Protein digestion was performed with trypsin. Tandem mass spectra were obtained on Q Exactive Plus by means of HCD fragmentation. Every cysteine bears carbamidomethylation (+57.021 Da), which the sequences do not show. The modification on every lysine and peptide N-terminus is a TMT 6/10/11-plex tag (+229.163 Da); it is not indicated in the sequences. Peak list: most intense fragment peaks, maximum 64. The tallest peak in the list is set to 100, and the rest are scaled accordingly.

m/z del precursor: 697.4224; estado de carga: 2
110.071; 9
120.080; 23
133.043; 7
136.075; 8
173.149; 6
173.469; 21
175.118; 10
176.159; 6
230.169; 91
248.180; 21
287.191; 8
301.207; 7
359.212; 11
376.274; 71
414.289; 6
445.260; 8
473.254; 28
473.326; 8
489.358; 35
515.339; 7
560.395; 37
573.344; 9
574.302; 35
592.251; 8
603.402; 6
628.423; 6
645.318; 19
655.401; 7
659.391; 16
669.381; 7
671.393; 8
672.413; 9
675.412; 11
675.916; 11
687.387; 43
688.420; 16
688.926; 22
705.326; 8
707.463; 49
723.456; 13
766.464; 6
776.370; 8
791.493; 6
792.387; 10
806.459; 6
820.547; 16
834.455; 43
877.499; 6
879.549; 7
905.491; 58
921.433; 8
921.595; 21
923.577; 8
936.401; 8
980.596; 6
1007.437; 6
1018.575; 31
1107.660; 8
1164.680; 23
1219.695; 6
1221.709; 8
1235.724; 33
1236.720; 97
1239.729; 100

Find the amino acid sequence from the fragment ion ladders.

Precursor neutral mass is 1392.830 Da (m/z 697.4224, charge state 2+).

y ions read from the C-terminal end; the starting point is water plus a proton (19.018):
y1 376.274: +357.256 = K(+229.16)
y2 489.358: +113.084 = L/I
y3 560.395: +71.037 = A
y4 707.463: +147.068 = F
y5 820.547: +113.084 = L/I
y6 921.595: +101.048 = T
y? 1107.660: +186.065 = a gap that may be W, or A + D, or E + G (this step gives no order)
End of the y ladder to MH+: 286.18 = G with the terminal +229.16

b series, reading in from the N-terminus, initial value a proton (1.007):
b1 287.191: +286.184 = G with the terminal +229.16
b? 473.254: +186.063 = a gap that may be W, or A + D, or E + G (this step gives no order)
b? 574.302: +101.048 = T
b? 687.387: +113.085 = L/I
b? 834.455: +147.068 = F
b? 905.491: +71.036 = A
b? 1018.575: +113.084 = L/I
Delta mass, final b ion to full peptide (MH+ minus water): 357.25 = K(+229.16)

The steps fix G[186.063]TLFALK, where a mass stands for residues that they leave open. Each L may be isoleucine.

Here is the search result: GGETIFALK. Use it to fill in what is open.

- GE: calculated 186.064, observed 186.063
Peptide mass: 1392.838 Da (calculated).

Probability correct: 0.99
Explained peaks: imm. F = 120.08; intact tag = 230.17; b1 = 287.19; y1 = 376.27; a3 = 445.26; b3 = 473.25; y2 = 489.36; y3 = 560.40; b4 = 574.30; a5 = 659.39; b5-H2O = 669.38; b5 = 687.39; precursor-H2O++ = 688.42; precursor-H2O++ M+1 = 688.93; y4 = 707.46; a6 = 806.46; y5 = 820.55; b6 = 834.46; a7 = 877.50; b7 = 905.49; y6 = 921.60; b8 = 1018.58; y8 = 1107.66
Probable co-eluting peptide: ELTVYALK, 2+, precursor 697.93. Ions: b3 = 573.34; b4 = 672.41; y4 = 723.46; y6 = 923.58